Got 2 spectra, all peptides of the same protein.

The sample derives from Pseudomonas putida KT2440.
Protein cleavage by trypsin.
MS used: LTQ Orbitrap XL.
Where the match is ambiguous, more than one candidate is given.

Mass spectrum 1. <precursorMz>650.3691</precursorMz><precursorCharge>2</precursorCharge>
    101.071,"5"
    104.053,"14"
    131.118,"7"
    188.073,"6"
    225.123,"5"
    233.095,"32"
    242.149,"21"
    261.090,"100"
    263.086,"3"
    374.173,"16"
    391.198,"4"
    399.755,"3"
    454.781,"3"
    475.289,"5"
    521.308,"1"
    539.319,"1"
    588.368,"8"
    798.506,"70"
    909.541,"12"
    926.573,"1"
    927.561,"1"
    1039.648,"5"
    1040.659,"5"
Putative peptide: MEIQPILNTIK 99%
Fragment ions: 101.071 immonium Q; 104.053 immonium M; 233.095 a_2; 242.149 internal-IQ; 261.090 b_2; 374.173 b_3; 399.755 y_7^2; 454.781 y_8-H2O^2; 475.289 y_4; 539.319 internal-PILNT; 588.368 y_5; 798.506 y_7; 909.541 y_8-NH3; 926.573 y_8; 1039.648 y_9; 1040.659 y_9 13C

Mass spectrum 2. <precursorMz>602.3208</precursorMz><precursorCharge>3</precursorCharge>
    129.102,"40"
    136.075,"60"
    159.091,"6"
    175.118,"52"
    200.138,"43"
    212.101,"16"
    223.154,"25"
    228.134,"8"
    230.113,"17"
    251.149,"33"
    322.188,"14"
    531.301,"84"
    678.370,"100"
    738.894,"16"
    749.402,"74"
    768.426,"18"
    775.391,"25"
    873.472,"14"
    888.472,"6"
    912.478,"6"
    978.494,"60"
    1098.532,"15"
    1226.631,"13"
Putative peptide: GATVHIKGEYAFGWLR 99%
Fragment ions: 136.075 immonium Y; 159.091 immonium W; 175.118 y_1; 212.101 b_3-H2O; 223.154 internal-HI-CO; 230.113 b_3; 251.149 internal-HI; 531.301 y_4; 678.370 y_5; 738.894 y_12^2; 749.402 y_6; 912.478 y_7; 1098.532 y_9; 1226.631 y_10

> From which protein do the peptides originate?
Peptide chain release factor 2 (prfB, A0A140FW22).

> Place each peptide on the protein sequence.
MEIQPILNTIK (1-11), GATVHIKGEYAFGWLR (177-192).

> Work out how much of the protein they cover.
The protein has 364 residues and they cover 27 of them (7%).